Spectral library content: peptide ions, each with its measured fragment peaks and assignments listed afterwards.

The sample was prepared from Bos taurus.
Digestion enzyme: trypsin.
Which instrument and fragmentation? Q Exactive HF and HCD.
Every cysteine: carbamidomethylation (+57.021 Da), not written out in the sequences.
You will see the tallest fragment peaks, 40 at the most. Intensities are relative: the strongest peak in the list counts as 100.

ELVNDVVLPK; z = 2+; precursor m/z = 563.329
141.066 : 60,
147.112 : 37 (y1+),
159.077 : 79,
173.128 : 29,
175.119 : 71,
187.071 : 22,
195.088 : 21,
201.124 : 91,
215.139 : 54 (a2+),
217.137 : 22,
226.154 : 19 (y2-H2O+),
230.113 : 18,
243.134 : 28 (b2+),
244.092 : 19,
244.166 : 100 (y2+),
245.132 : 19,
304.104 : 37,
313.151 : 20,
329.144 : 24 (int VND),
331.220 : 18,
357.252 : 21 (y3+),
436.303 : 21,
458.726 : 27,
470.259 : 36,
488.597 : 28,
512.253 : 19,
583.290 : 27,
596.799 : 25,
663.875 : 44,
696.371 : 42,
704.368 : 16,
718.349 : 54,
718.841 : 27,
784.451 : 37 (y7+),
795.435 : 32,
883.515 : 16 (y8+),
896.492 : 19,
930.552 : 25,
932.441 : 29,
967.524 : 17
Confidence: 0.99

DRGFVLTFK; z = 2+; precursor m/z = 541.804
147.113 : 100 (y1+),
159.091 : 24,
169.097 : 15,
175.119 : 25,
187.143 : 15,
197.128 : 18,
201.123 : 38,
215.139 : 12,
216.736 : 58,
216.763 : 52,
217.135 : 26,
221.128 : 16,
230.128 : 18,
233.165 : 18,
245.077 : 15,
245.128 : 16,
255.110 : 13 (b2-NH3+),
276.171 : 14 (y2-H2O+),
294.181 : 54 (y2+),
304.125 : 37,
322.579 : 14,
369.224 : 15,
395.226 : 27 (y3+),
396.757 : 12,
482.307 : 15,
484.285 : 15 (y8++),
498.280 : 27,
575.293 : 30 (b5+),
611.358 : 38,
613.345 : 16,
660.378 : 14 (a6+),
688.378 : 40 (b6+),
745.406 : 18,
771.416 : 40 (b7-H2O+),
772.434 : 13,
784.426 : 14,
789.422 : 55 (b7+),
815.398 : 23,
908.495 : 33 (a8+),
936.484 : 22 (b8+)
Confidence: 0.98